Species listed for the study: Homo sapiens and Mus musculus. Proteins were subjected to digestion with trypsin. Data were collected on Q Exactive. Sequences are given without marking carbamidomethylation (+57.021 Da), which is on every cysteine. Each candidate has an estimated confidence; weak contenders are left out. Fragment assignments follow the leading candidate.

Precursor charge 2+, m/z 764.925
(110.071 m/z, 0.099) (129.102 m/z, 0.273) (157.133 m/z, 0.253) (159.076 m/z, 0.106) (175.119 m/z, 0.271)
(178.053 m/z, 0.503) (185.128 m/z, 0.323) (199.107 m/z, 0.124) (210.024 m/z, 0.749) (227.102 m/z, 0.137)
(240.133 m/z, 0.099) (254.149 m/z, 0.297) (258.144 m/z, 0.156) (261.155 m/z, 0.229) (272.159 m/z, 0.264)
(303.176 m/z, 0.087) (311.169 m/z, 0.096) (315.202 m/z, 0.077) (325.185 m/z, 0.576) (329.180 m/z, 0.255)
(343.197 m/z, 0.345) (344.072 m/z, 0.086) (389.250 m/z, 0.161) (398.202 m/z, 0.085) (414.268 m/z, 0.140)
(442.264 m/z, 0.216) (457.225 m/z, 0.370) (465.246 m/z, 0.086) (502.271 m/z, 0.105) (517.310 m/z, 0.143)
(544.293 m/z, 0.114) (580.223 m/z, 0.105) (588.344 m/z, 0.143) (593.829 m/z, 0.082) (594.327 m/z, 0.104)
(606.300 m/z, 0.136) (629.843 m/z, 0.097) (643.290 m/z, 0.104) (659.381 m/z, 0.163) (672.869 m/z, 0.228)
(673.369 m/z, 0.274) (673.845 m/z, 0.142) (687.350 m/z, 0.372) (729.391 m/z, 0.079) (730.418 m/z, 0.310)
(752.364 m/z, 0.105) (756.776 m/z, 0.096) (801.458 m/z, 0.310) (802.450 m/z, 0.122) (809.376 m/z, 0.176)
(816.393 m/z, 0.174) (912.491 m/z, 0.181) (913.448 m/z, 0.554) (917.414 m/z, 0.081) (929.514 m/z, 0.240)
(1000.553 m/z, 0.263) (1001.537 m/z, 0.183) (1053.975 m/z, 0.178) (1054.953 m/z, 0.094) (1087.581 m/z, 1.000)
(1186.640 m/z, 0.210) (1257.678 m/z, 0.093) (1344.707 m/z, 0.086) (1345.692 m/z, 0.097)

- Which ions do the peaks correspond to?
    1087.581 y11
  325.185 b4-18
  343.197 b4
  185.128 b2
  730.418 y7
  801.458 y8
  254.149 b3-18
  673.369 y14^2+ isotope
  129.102 y1-18
  272.159 b3
  1000.553 y10
  329.180 internal AVSA
  157.133 a2
  929.514 y9
  261.155 y2
  672.869 y14^2+
  442.264 b5
  1186.640 y12
  912.491 y9-17
  659.381 y6
  389.250 y3
  258.144 internal SAV
  517.310 y4
  588.344 y5
  414.268 a5
  544.293 y11^2+
  159.076 internal SA
  594.327 y12^2+ isotope
  240.133 internal SAV-18
  1257.678 y13
  1344.707 y14
  593.829 y12^2+
  315.202 a4

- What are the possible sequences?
  ALSAVSAQAAAAQKNK
Chance of being right: 0.99
Other possibilities: n/a
Looks chimeric with: RGPPRNYQQNYQNSESGEKNEGSESAPEGQAQQR (5+, m/z 764.95): y1 175.119, y2 303.176, y4 502.271, y6 687.350, y7 816.393, y8 913.448